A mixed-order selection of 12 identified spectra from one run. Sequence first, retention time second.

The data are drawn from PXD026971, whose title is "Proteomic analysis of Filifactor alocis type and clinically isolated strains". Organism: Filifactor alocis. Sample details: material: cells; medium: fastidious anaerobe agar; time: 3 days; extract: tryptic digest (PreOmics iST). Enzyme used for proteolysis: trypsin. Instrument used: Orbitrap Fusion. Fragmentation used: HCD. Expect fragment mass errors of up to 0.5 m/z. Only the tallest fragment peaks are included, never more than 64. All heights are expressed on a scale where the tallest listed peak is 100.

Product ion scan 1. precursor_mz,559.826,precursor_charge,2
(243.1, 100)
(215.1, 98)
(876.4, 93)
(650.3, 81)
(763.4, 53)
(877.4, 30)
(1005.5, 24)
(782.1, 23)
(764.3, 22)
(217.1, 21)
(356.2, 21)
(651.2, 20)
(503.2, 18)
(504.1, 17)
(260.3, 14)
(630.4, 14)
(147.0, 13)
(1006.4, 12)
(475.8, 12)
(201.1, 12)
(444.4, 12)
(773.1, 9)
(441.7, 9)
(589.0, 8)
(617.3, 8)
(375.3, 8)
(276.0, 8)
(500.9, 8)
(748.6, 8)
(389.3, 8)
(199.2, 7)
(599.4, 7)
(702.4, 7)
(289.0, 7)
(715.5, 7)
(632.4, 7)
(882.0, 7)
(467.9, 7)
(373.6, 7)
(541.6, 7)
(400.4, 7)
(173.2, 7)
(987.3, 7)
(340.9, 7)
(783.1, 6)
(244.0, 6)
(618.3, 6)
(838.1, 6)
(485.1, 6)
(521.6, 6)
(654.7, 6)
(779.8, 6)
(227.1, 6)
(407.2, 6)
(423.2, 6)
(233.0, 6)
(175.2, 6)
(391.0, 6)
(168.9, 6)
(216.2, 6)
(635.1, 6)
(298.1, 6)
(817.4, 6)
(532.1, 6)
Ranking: {"LELLFQDLK": "99%"}
Annotated peaks: 147.0 = y1; 215.1 = a2; 243.1 = b2; 260.3 = y2; 356.2 = b3; 375.3 = y3; 485.1 = y4-H2O; 503.2 = y4; 632.4 = y5-H2O; 650.3 = y5; 651.2 = y5 iso1; 763.4 = y6; 764.3 = y6 iso1; 876.4 = y7; 877.4 = y7 iso1; 1005.5 = y8; 1006.4 = y8 iso1
Retention time: 83.9 min

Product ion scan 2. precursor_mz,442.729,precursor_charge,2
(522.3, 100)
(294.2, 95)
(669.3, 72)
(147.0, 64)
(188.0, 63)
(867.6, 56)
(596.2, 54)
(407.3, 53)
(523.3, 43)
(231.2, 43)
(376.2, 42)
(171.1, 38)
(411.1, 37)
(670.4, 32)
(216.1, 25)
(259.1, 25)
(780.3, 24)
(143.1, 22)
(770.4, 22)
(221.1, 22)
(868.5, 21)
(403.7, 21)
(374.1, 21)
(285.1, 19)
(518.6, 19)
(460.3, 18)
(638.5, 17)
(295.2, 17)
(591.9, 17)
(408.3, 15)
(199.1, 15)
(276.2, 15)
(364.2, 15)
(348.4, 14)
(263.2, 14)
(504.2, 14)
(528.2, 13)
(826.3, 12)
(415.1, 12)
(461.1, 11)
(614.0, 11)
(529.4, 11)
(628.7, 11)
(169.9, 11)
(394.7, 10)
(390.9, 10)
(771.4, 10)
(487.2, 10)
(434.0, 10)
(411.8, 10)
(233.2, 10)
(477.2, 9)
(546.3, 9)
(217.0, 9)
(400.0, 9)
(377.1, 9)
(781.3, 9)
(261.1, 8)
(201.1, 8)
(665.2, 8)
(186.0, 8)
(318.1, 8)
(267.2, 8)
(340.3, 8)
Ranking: {"NTFDLFK": "99%"}
Annotated peaks: 147.0 = y1; 188.0 = a2; 199.1 = b2-NH3; 216.1 = b2; 276.2 = y2-H2O; 294.2 = y2; 407.3 = y3; 408.3 = y3 iso1; 504.2 = y4-H2O; 522.3 = y4; 523.3 = y4 iso1; 669.3 = y5; 670.4 = y5 iso1; 770.4 = y6; 771.4 = y6 iso1
Retention time: 68.4 min

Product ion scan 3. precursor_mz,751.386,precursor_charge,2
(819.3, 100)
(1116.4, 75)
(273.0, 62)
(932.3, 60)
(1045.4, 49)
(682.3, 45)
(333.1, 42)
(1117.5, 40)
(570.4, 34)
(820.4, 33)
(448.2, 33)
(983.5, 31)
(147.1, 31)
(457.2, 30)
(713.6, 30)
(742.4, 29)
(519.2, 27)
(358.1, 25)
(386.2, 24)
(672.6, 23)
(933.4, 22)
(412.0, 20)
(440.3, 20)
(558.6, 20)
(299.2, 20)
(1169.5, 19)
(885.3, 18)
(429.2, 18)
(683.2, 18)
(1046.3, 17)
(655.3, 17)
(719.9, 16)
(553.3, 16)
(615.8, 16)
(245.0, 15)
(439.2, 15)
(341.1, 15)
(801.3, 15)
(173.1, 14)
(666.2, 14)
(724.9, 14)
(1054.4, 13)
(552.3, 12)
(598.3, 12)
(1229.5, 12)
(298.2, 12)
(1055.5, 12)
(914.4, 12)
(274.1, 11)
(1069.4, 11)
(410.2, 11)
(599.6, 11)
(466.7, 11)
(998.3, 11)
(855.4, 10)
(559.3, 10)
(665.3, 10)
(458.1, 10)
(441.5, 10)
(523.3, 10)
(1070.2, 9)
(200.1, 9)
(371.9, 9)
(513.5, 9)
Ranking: {"SANIALLHYADGEK": "99%"}
Annotated peaks: 147.1 = y1; 245.0 = a3; 273.0 = b3; 333.1 = y3; 358.1 = a4; 386.2 = b4; 410.2 = y7 2+; 429.2 = a5; 439.2 = b5-H2O; 448.2 = y4; 457.2 = b5; 458.1 = b5 iso1; 466.7 = y8 2+; 519.2 = y5; 523.3 = y9 2+; 552.3 = b6-H2O; 553.3 = b6-NH3; 570.4 = b6; 665.3 = b7-H2O; 666.2 = b7-NH3; 682.3 = y6; 683.2 = y6 iso1; 742.4 = p-H2O 2+; 801.3 = y7-H2O; 819.3 = y7; 914.4 = y8-H2O; 932.3 = y8; 933.4 = y8 iso1; 983.5 = b9; 1045.4 = y9; 1046.3 = y9 iso1; 1054.4 = b10; 1116.4 = y10; 1117.5 = y10 iso1; 1169.5 = b11; 1229.5 = y11
Retention time: 55.0 min

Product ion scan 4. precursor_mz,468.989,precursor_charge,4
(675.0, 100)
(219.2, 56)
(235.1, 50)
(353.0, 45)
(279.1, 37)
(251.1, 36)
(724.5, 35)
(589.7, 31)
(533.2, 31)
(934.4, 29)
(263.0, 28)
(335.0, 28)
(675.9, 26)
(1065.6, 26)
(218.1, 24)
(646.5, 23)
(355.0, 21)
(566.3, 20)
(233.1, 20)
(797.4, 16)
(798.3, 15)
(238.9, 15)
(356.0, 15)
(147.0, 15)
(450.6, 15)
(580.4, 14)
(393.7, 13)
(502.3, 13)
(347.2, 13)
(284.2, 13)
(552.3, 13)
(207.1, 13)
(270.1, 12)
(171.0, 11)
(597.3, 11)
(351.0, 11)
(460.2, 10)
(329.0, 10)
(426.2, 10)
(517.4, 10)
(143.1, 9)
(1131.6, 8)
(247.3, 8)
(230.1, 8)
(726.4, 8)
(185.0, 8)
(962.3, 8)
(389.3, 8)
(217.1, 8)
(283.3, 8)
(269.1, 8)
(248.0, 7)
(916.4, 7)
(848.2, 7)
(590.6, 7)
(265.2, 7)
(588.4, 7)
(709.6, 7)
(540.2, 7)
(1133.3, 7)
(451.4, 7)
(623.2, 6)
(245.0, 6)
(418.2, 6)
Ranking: {"YDFVGLIMHAEHLEAK": "99%"}
Annotated peaks: 147.0 = y1; 218.1 = y2; 251.1 = a2; 279.1 = b2; 347.2 = y3; 393.7 = y10 3+; 426.2 = b3; 460.2 = y4; 533.2 = y9 2+; 589.7 = y10 2+; 597.3 = y5; 646.5 = y11 2+; 675.0 = y12 2+; 724.5 = y13 2+; 726.4 = y6; 797.4 = y7; 916.4 = y8-H2O; 934.4 = y8; 1065.6 = y9
Retention time: 86.6 min

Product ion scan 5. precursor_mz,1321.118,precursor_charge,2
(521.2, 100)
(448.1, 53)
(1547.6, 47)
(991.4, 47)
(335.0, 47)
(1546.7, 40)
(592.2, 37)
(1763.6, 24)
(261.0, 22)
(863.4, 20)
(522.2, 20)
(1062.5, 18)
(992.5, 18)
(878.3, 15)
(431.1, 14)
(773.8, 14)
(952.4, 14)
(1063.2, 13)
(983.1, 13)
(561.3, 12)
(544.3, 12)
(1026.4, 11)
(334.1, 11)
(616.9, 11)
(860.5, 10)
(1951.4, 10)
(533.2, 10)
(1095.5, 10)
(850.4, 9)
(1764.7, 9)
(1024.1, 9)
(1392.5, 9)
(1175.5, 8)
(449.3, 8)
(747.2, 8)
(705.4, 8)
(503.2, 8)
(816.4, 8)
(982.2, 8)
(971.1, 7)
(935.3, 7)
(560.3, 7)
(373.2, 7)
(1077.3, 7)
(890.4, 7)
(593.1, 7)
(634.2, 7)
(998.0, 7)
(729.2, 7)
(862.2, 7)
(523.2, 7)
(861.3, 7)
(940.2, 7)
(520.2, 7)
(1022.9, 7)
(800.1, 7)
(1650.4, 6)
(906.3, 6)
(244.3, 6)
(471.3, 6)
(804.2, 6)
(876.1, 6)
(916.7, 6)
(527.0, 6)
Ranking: {"NGYLIEGMGC[+57.0215]PGGC[+57.0215]IAGAGTLAPYNK": "99%"}
Annotated peaks: 261.0 = y2; 335.0 = b3; 431.1 = b4-NH3; 448.1 = b4; 503.2 = y4-H2O; 521.2 = y4; 522.2 = y4 iso1; 533.2 = a5; 544.3 = b5-NH3; 561.3 = b5; 592.2 = y5; 593.1 = y5 iso1; 705.4 = y6; 729.2 = b7-H2O; 747.2 = b7; 773.8 = y16 2+; 850.4 = a8; 863.4 = y8; 878.3 = b8; 935.3 = b9; 991.4 = y10; 992.5 = y10 iso1; 1062.5 = y11; 1077.3 = b10-H2O; 1095.5 = b10; 1175.5 = y12; 1392.5 = y14; 1546.7 = y16; 1547.6 = y16 iso1; 1763.6 = y18; 1764.7 = y18 iso1
Retention time: 83.5 min

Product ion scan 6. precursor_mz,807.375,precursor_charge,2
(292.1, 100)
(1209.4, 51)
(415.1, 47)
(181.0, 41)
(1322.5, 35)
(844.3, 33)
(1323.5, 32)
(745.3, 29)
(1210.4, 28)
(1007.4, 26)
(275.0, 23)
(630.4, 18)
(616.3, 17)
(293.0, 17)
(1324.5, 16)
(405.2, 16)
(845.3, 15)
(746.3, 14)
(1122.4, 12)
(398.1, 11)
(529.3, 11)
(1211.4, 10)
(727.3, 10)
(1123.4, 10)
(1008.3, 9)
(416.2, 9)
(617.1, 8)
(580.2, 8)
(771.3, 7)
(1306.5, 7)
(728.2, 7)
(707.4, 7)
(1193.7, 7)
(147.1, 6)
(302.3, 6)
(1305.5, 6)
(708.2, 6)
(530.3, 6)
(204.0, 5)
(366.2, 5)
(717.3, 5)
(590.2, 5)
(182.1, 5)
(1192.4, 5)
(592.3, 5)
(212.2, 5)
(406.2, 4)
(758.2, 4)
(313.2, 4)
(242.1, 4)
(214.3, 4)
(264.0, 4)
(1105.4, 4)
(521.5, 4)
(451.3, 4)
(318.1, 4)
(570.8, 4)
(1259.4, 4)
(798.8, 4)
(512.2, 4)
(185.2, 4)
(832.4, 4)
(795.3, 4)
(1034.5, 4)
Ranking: {"YQLSDYVESNPNGK": "99%"}
Annotated peaks: 147.1 = y1; 204.0 = y2; 264.0 = a2; 275.0 = b2-NH3; 292.1 = b2; 318.1 = y3; 398.1 = y4-NH3; 405.2 = b3; 406.2 = b3 iso1; 415.1 = y4; 416.2 = y4 iso1; 512.2 = y5-NH3; 529.3 = y5; 590.2 = b5-NH3; 616.3 = y6; 617.1 = y6 iso1; 727.3 = y7-H2O; 745.3 = y7; 746.3 = y7 iso1; 844.3 = y8; 845.3 = y8 iso1; 1007.4 = y9; 1008.3 = y9 iso1; 1105.4 = y10-NH3; 1122.4 = y10; 1123.4 = y10 iso1; 1192.4 = y11-NH3; 1209.4 = y11; 1210.4 = y11 iso1; 1305.5 = y12-NH3; 1322.5 = y12; 1323.5 = y12 iso1
Retention time: 58.6 min

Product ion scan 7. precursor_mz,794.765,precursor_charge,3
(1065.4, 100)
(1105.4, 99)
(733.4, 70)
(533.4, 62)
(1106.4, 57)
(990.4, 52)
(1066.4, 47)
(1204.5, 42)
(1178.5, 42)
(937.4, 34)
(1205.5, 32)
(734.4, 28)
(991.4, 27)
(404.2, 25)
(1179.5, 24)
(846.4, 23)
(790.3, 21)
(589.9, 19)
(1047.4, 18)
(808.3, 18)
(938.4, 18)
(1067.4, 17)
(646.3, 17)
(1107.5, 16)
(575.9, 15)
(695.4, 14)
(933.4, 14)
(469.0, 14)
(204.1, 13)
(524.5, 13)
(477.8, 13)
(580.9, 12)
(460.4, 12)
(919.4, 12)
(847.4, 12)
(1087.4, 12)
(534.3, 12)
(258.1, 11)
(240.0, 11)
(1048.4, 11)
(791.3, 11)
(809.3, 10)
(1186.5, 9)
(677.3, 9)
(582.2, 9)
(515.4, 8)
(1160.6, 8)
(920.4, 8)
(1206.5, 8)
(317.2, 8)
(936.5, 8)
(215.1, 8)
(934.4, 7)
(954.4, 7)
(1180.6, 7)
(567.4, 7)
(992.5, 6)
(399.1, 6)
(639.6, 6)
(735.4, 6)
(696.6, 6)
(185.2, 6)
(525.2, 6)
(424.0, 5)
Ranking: {"ETTLHLLEQIVDGSISLESLGK": "99%"}
Annotated peaks: 204.1 = y2; 317.2 = y3; 404.2 = y4; 533.4 = b9 2+ or y5; 582.2 = b5; 589.9 = b10 2+; 639.6 = b11 2+; 646.3 = y6; 677.3 = b6-H2O; 695.4 = b6; 733.4 = y7; 734.4 = y7 iso1; 790.3 = b7-H2O; 791.3 = b7-H2O iso1; 808.3 = b7; 809.3 = b7 iso1; 846.4 = y8; 847.4 = y8 iso1; 919.4 = b8-H2O; 920.4 = b8-H2O iso1; 933.4 = y9; 934.4 = y9 iso1; 937.4 = b8; 938.4 = b8 iso1; 990.4 = y10; 991.4 = y10 iso1; 1047.4 = b9-H2O; 1065.4 = b9; 1066.4 = b9 iso1; 1087.4 = y11-H2O; 1105.4 = y11; 1106.4 = y11 iso1; 1160.6 = b10-H2O; 1178.5 = b10; 1179.5 = b10 iso1; 1204.5 = y12; 1205.5 = y12 iso1
Retention time: 106.8 min

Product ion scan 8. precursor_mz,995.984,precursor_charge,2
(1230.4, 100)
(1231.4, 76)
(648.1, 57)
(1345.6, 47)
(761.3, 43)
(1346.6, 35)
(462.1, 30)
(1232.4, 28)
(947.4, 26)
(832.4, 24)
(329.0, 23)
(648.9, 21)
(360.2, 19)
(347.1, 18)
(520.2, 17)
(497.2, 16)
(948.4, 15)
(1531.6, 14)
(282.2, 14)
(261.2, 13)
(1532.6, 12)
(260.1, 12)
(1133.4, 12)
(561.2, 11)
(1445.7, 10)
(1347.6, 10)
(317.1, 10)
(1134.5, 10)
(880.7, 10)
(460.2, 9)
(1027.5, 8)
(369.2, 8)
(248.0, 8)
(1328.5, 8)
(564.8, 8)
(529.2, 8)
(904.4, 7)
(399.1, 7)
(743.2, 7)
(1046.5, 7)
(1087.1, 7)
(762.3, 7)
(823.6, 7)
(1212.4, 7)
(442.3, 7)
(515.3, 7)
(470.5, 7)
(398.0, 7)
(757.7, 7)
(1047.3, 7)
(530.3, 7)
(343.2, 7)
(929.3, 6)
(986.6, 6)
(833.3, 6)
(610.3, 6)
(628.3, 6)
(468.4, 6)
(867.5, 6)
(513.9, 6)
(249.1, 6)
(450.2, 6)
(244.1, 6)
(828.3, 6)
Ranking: {"LSVC[+57.0215]SVDPSVDAIGAC[+57.0215]VGGK": "99%"}
Annotated peaks: 244.1 = y3-NH3; 261.2 = y3; 282.2 = b3-H2O; 343.2 = y4-NH3; 360.2 = y4; 442.3 = b4-H2O; 460.2 = b4; 520.2 = y5; 529.2 = b5-H2O; 628.3 = b6-H2O; 648.1 = y7; 648.9 = y7 iso1; 761.3 = y8 or b7; 832.4 = y9; 833.3 = y9 iso1; 929.3 = y10-H2O; 947.4 = y10; 948.4 = y10 iso1; 1046.5 = y11; 1133.4 = y12; 1134.5 = y12 iso1; 1230.4 = y13 or b12; 1328.5 = y14-NH3; 1345.6 = y14; 1346.6 = y14 iso1; 1531.6 = y16; 1532.6 = y16 iso1
Retention time: 75.7 min

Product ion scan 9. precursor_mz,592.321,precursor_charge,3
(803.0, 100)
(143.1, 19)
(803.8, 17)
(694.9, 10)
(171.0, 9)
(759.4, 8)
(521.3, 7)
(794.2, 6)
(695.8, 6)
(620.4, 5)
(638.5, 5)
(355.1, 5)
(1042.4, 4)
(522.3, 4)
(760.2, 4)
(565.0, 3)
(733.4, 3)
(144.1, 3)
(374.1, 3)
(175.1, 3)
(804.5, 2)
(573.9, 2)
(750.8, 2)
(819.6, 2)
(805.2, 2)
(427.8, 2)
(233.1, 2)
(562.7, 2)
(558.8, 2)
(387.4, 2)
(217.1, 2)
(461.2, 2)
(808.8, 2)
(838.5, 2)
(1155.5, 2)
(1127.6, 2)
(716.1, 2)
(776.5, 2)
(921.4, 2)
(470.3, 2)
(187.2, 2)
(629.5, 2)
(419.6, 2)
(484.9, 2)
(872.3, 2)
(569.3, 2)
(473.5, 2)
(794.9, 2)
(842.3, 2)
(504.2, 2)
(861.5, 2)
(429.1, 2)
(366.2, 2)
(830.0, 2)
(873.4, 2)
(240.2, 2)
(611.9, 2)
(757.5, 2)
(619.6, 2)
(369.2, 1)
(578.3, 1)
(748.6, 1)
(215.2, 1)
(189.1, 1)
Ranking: {"AVSELEREQLVFAQR": "99%"}
Annotated peaks: 143.1 = a2; 171.0 = b2; 175.1 = y1; 374.1 = y3; 521.3 = y4; 565.0 = y9-H2O 2+; 573.9 = y9 2+; 620.4 = y5; 638.5 = y10 2+; 694.9 = y11 2+; 733.4 = y6; 759.4 = y12 2+; 803.0 = y13 2+; 1042.4 = b9
Retention time: 60.3 min

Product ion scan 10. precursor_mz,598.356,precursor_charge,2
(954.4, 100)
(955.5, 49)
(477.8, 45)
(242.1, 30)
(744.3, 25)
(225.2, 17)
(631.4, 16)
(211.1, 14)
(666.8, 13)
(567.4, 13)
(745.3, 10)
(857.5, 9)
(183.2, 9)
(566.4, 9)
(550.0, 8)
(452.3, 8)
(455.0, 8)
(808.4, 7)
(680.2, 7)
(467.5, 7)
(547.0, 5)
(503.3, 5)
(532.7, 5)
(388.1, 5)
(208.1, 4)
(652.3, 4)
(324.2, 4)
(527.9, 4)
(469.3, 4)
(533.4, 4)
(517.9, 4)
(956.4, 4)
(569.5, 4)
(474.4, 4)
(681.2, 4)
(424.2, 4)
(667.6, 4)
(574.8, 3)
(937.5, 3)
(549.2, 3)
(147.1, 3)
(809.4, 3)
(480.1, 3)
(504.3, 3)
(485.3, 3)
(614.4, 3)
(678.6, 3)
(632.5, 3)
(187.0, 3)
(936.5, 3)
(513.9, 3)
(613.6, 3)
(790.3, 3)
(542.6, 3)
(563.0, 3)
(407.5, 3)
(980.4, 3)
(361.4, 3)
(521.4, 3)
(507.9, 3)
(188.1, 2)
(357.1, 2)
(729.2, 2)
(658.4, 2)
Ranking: {"IQPLIQDIQK": "99%"}
Annotated peaks: 147.1 = y1; 225.2 = b2-NH3; 242.1 = b2; 388.1 = y3; 424.2 = a4; 452.3 = b4; 477.8 = y8 2+; 503.3 = y4; 631.4 = y5; 632.5 = y5 iso1; 744.3 = y6; 745.3 = y6 iso1; 790.3 = b7-H2O; 808.4 = b7; 809.4 = b7 iso1; 857.5 = y7; 936.5 = y8-H2O; 937.5 = y8-NH3; 954.4 = y8; 955.5 = y8 iso1
Retention time: 59.0 min

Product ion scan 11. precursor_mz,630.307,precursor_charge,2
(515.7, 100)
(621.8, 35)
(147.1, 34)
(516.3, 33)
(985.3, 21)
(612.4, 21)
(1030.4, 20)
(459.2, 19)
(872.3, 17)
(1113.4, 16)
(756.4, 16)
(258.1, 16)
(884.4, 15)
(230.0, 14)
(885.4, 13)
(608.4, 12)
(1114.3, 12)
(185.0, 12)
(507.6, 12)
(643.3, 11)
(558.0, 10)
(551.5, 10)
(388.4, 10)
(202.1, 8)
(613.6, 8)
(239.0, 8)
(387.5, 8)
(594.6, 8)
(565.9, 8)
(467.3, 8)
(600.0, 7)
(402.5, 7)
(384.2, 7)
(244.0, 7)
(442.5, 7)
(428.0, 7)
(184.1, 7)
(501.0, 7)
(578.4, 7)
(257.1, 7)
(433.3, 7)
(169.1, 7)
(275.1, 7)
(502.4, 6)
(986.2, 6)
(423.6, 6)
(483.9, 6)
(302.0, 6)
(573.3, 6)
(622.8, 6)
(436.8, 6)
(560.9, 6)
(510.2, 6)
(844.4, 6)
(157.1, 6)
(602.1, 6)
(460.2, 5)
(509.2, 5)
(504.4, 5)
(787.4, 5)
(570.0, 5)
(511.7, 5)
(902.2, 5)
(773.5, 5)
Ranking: {"NDPERMELQK": "99%"}
Annotated peaks: 147.1 = y1; 202.1 = a2; 230.0 = b2; 257.1 = y2-H2O; 258.1 = y2-NH3; 275.1 = y2; 388.4 = y3; 428.0 = a4; 467.3 = y7 2+; 515.7 = y8 2+; 573.3 = y9 2+; 612.4 = b5; 787.4 = y6-NH3; 844.4 = a7; 872.3 = b7; 985.3 = b8; 986.2 = b8 iso1; 1030.4 = y8; 1113.4 = b9; 1114.3 = b9 iso1
Retention time: 28.9 min

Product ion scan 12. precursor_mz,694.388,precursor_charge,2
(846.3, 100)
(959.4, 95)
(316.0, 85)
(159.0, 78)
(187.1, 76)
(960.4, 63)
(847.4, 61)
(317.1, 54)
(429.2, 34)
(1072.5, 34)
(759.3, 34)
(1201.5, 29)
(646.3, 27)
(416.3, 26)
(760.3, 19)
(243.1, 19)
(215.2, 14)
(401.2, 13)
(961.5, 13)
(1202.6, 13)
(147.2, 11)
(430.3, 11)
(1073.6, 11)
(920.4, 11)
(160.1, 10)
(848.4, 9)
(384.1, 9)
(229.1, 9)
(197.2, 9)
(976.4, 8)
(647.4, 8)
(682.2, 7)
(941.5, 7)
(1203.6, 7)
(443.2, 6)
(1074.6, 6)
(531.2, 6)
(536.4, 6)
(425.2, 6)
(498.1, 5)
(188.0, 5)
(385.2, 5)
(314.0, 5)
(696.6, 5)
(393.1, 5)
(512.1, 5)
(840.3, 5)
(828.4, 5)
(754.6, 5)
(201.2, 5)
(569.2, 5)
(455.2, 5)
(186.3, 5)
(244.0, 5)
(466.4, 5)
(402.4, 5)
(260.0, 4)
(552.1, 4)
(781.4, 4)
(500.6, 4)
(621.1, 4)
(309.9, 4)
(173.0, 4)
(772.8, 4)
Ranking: {"SVEILSLDDVGLK": "99%"}
Annotated peaks: 147.2 = y1; 159.0 = a2; 187.1 = b2; 243.1 = y2-NH3; 260.0 = y2; 316.0 = b3; 401.2 = a4; 416.3 = y4; 429.2 = b4; 430.3 = b4 iso1; 531.2 = y5; 646.3 = y6; 647.4 = y6 iso1; 759.3 = y7; 760.3 = y7 iso1; 828.4 = y8-H2O; 846.3 = y8; 847.4 = y8 iso1; 941.5 = y9-H2O; 959.4 = y9; 960.4 = y9 iso1; 1072.5 = y10; 1073.6 = y10 iso1; 1201.5 = y11; 1202.6 = y11 iso1
Retention time: 85.8 min